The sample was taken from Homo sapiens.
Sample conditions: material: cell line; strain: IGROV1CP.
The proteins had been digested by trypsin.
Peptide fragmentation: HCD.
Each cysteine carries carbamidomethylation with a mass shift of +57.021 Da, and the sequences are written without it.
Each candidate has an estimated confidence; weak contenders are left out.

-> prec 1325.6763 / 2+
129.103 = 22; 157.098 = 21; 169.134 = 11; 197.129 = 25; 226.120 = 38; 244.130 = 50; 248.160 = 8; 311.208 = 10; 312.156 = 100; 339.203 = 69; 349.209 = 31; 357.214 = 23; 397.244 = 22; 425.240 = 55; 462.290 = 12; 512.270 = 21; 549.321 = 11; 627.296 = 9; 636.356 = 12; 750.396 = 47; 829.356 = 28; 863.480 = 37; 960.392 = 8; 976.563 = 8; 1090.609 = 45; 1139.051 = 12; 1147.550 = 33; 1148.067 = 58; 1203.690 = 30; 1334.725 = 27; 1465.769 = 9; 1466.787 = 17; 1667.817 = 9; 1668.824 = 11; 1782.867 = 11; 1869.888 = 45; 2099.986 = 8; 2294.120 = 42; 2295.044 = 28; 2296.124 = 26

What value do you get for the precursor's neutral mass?
Multiplying (m/z − 1.00728) by 2 gives a neutral mass of 2649.338 Da.

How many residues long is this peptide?
24 amino acid residues.

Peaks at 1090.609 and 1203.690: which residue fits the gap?
Spacing 113.081 -> leucine or isoleucine (L/I), residue mass 113.084.

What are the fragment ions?
248.16 -> y2 +TK, 349.21 -> y3 +T, 462.29 -> y4 +I, 549.32 -> y5 +S, 636.36 -> y6 +S, 750.40 -> y7 +N, 863.48 -> y8 +I, 976.56 -> y9 +I, 1090.61 -> y10 +N, 1203.69 -> y11 +L, 1334.73 -> y12 +M, 1465.77 -> y13 +M, 1667.82 -> y15 +SD, 1782.87 -> y16 +D, 1869.89 -> y17 +S, 2294.12 -> y21, 1147.55 -> y21++, 157.10 -> b1 +[Carbamyl]-I, 244.13 -> b2 +S, 357.21 -> b3 +I, 1139.05 -> y21-NH3++, 226.12 -> b2-H2O, 339.20 -> b3-H2O, 129.10 -> a1, 169.13 -> internal-PV-CO, 197.13 -> internal-PV, 312.16 -> internal-PVD, 397.24 -> internal-SIPV, 425.24 -> internal-IPVD, 512.27 -> internal-PVDIS, 627.30 -> internal-PVDISD, 1668.82 -> y15 13C

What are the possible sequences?
[Carbamyl]-ISIPVDISDSDMMLNIINSSITTK
Estimated confidence: 99%

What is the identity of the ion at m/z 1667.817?
The peak at m/z 1667.817 is assigned to y15, which represents the last 15 residues (SDMMLNIINSSITTK), charge 1+.

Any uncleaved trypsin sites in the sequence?
None were missed.

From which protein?
T-complex protein 1 subunit gamma (CCT3, P49368), residues 140 to 163.